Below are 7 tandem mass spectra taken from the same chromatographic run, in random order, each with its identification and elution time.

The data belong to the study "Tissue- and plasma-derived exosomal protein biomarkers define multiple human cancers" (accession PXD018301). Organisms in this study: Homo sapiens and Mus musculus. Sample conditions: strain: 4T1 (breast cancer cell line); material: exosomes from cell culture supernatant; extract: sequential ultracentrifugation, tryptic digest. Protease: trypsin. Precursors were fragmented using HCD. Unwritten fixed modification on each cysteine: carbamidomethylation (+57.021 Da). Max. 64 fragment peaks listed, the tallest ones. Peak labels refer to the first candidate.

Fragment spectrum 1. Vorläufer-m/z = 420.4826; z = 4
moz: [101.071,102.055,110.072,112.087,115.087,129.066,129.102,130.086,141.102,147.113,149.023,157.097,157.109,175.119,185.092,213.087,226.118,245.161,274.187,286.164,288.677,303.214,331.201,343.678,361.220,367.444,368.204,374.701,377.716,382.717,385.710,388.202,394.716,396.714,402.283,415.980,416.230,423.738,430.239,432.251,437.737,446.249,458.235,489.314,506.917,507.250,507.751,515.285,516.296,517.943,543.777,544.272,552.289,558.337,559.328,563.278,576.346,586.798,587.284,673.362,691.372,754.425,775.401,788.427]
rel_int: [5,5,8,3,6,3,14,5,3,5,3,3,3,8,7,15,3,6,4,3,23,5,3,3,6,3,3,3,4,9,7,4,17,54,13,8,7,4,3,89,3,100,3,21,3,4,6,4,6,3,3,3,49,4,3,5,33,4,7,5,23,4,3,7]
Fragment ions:
ion	m/z
y1	147.113
y2	303.214
y3	402.283
y4	489.314
y4^2+	245.161
y5	576.346
y5^2+	288.677
y6	691.372
y7	788.427
y7^2+	394.716
b6^2+	368.204
b7^2+	396.714
b8^2+	446.249
b10^2+	552.289
y1-H2O	129.102
y1-NH3	130.086
y5-H2O	558.337
y6-H2O	673.362
y7-H2O^2+	385.710
b7-NH3	775.401
b7-NH3^2+	388.202
b8-NH3^2+	437.737
b10-NH3^2+	543.777
b11-H2O^2+	586.798
precursor-H2O^4+	415.980
precursor-NH3^4+	416.230
internal-GV	157.097
internal-PS	185.092
internal-PD	213.087
internal-SSVR	430.239
immonium H	110.072
immonium R-NH3	112.087
Ranking:
  RHRPSTGVPDSSVRK, probability 99%
Elution time: 19.8 minutes

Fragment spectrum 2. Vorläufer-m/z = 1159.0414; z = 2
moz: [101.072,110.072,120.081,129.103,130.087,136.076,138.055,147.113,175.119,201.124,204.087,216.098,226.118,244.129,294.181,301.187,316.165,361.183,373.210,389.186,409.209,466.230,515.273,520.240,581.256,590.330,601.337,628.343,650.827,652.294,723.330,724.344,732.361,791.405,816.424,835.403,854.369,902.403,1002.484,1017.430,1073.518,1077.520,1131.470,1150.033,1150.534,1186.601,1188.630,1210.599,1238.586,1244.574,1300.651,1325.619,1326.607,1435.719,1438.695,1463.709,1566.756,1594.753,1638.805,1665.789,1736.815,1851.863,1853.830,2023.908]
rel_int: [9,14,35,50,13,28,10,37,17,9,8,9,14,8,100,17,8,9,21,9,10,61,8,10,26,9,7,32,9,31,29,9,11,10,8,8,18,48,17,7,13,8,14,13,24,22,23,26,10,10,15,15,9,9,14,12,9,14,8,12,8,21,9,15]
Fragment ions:
ion	m/z
y1	147.113
y2	294.181
y3	409.209
y4	466.230
y5	581.256
y6	652.294
y7	723.330
y8	854.369
y9	1017.430
y10	1131.470
y11	1244.574
b4	515.273
b8	1002.484
b9	1073.518
b10	1186.601
b11	1300.651
b11^2+	650.827
b12	1463.709
b12^2+	732.361
b13	1594.753
b14	1665.789
b15	1736.815
b16	1851.863
b18	2023.908
y1-H2O	129.103
y1-NH3	130.087
a12	1435.719
a13	1566.756
precursor-H2O^2+	1150.033
precursor-NH3^2+	1150.534
immonium F	120.081
immonium Y	136.076
Ranking:
  FPNRLNMEAINYMAADGDFK, probability 99%
Elution time: 61.3 minutes

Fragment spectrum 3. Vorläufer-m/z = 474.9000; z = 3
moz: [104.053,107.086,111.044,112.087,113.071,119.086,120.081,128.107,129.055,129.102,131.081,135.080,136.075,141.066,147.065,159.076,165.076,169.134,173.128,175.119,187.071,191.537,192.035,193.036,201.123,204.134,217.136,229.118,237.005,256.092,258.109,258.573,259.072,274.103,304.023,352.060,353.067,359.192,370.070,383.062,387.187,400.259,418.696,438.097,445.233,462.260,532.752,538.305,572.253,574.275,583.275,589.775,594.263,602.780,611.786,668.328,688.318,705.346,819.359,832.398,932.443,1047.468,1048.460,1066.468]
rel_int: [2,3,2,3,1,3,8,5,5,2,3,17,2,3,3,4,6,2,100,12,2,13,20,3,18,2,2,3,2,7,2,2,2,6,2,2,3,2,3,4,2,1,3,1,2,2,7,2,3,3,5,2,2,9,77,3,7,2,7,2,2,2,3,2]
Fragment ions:
ion	m/z
y1	175.119
y3	462.260
y5	705.346
y6^2+	418.696
y8^2+	532.752
y9^2+	583.275
y10^2+	611.786
y11^2+	668.328
b2	201.123
b4	359.192
y3-NH3	445.233
y4-NH3	574.275
y5-NH3	688.318
y6-NH3	819.359
y7-NH3	932.443
y8-NH3	1047.468
y10-H2O^2+	602.780
a2	173.128
internal-GT-CO	131.081
internal-GT-H2O	141.066
internal-GT	159.076
internal-DL	229.118
internal-GTD-H2O	256.092
internal-GTD	274.103
internal-LGTD	387.187
immonium M	104.053
immonium R-NH3	112.087
Ranking:
  SLGTDLMNEMRR, probability 99%
Elution time: 48.8 minutes

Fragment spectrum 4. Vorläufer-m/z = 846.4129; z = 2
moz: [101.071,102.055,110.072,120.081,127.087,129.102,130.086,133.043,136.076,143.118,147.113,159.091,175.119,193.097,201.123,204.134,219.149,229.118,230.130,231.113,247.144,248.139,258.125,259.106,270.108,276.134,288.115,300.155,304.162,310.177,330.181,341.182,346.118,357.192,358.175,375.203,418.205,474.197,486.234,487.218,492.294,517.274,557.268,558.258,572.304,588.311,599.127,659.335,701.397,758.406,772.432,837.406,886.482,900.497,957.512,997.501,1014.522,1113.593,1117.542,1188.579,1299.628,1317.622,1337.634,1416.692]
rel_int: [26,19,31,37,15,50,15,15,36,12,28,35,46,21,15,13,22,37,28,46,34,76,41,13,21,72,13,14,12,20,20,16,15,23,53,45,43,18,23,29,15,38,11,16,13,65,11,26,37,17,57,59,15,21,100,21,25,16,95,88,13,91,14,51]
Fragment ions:
ion	m/z
y1	175.119
y2	304.162
y3	418.205
y4	517.274
y5	588.311
y6	701.397
y7	772.432
y8	900.497
y9	957.512
y10	1117.542
y11	1188.579
y12	1317.622
y13	1416.692
b2	276.134
b3	375.203
b2-H2O	258.125
b2-NH3	259.106
b3-H2O	357.192
b3-NH3	358.175
b4-H2O	486.234
b4-NH3	487.218
b5-H2O	557.268
b5-NH3	558.258
a1	101.071
a2	248.139
precursor-H2O^2+	837.406
internal-VE-CO	201.123
internal-FV-CO	219.149
internal-VE	229.118
internal-FV	247.144
internal-VEA	300.155
internal-CGQ	346.118
immonium E	102.055
immonium F	120.081
immonium C(cam)	133.043
Ranking:
  QFVEACGQALAVNER, probability 99%
Elution time: 36.8 minutes

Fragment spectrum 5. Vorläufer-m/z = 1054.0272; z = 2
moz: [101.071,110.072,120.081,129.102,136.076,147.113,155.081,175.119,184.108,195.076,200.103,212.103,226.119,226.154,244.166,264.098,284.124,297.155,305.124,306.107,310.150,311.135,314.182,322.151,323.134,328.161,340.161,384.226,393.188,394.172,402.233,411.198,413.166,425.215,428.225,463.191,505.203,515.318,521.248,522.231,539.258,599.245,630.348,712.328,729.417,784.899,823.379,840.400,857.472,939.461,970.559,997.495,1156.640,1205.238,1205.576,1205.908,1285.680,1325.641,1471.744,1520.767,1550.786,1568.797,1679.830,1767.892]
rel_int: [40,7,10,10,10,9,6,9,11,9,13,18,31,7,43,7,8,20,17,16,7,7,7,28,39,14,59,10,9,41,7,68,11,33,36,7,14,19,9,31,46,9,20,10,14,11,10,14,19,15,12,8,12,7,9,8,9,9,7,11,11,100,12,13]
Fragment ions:
ion	m/z
y1	147.113
y2	244.166
y4	402.233
y5	515.318
y6	630.348
y7	729.417
y8	857.472
y9	970.559
y10	1156.640
y11	1285.680
y13	1471.744
y14	1568.797
y14^2+	784.899
y16	1767.892
b2	212.103
b3	340.161
b4	411.198
b5	539.258
y1-H2O	129.102
y2-H2O	226.154
y4-H2O	384.226
y14-H2O	1550.786
y15-NH3	1679.830
b2-NH3	195.076
b3-H2O	322.151
b3-NH3	323.134
b4-H2O	393.188
b4-NH3	394.172
b5-H2O	521.248
b5-NH3	522.231
a2	184.108
internal-PG	155.081
internal-QA	200.103
internal-PQ	226.119
internal-PGE	284.124
internal-PQA	297.155
internal-QAQ	328.161
internal-PGEE	413.166
internal-PQAQ	425.215
internal-PGEEW	599.245
internal-PGEEWL	712.328
immonium Q	101.071
Ranking:
  NPQAQPGEEWLQVDLGTPK, probability 99%
Elution time: 57.7 minutes

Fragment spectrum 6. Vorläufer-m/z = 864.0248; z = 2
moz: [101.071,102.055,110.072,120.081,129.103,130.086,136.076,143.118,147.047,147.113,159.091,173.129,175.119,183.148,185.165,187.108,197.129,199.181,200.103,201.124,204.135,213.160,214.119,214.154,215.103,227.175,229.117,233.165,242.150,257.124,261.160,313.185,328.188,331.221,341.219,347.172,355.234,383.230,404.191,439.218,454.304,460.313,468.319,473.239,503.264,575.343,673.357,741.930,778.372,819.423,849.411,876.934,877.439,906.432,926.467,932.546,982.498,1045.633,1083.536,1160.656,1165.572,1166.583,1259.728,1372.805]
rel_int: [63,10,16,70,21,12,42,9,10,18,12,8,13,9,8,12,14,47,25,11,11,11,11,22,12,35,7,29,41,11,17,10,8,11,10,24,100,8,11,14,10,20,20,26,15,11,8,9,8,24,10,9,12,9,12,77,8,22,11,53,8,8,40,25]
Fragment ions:
ion	m/z
y1	147.113
y4	460.313
y5	575.343
y8	932.546
y9	1045.633
y10	1160.656
y11	1259.728
y12	1372.805
b2	227.175
b3	355.234
b4	468.319
y1-H2O	129.103
y1-NH3	130.086
y13-H2O^2+	741.930
a2	199.181
internal-SL-CO	173.129
internal-LV-CO	185.165
internal-VD-CO	187.108
internal-SL	201.124
internal-LV	213.160
internal-LQ-CO	214.154
internal-VD	215.103
internal-DL	229.117
internal-FL-CO	233.165
internal-LQ	242.150
internal-FL	261.160
internal-LVD	328.188
internal-QLV	341.219
internal-LQLV	454.304
internal-DLPF	473.239
internal-PFLDSL	673.357
immonium Q	101.071
immonium F	120.081
Ranking:
  LLQLVDLPFLDSLLK, probability 99%
Elution time: 103.4 minutes

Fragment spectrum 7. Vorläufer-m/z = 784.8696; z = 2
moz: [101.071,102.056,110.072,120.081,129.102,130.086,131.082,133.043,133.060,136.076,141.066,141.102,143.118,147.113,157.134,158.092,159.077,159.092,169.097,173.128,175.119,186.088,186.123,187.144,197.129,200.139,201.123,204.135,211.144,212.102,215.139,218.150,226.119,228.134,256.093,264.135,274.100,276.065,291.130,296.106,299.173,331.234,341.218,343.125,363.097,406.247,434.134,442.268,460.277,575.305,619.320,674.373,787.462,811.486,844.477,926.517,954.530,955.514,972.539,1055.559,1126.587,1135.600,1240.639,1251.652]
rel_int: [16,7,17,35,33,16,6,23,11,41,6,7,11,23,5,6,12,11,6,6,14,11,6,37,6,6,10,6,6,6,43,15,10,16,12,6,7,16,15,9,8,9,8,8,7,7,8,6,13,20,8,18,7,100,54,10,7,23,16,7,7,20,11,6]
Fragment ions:
ion	m/z
y1	147.113
y2	218.150
y3	331.234
y4	460.277
y5	575.305
y6	674.373
y7	787.462
y8	844.477
y9	972.539
y10	1135.600
b2	159.077
b3	274.100
b4	434.134
y1-H2O	129.102
y1-NH3	130.086
y2-H2O	200.139
y2-NH3	201.123
y4-H2O	442.268
y9-H2O	954.530
y9-NH3	955.514
b2-H2O	141.066
b3-H2O	256.093
a2	131.082
internal-QGL	299.173
internal-SDC	363.097
immonium Q	101.071
immonium E	102.056
immonium C(cam)	133.043
immonium Y	136.076
Ranking:
  ASDCYQGLVDELAK, probability 99%
Probable second peptide in the scan: TLINAEDPPMIVVR/2 at m/z 784.43, with y1 175.119, b2 215.139, y7 811.486, y8 926.517, y9 1055.559, y10 1126.587, y11 1240.639
Elution time: 53.5 minutes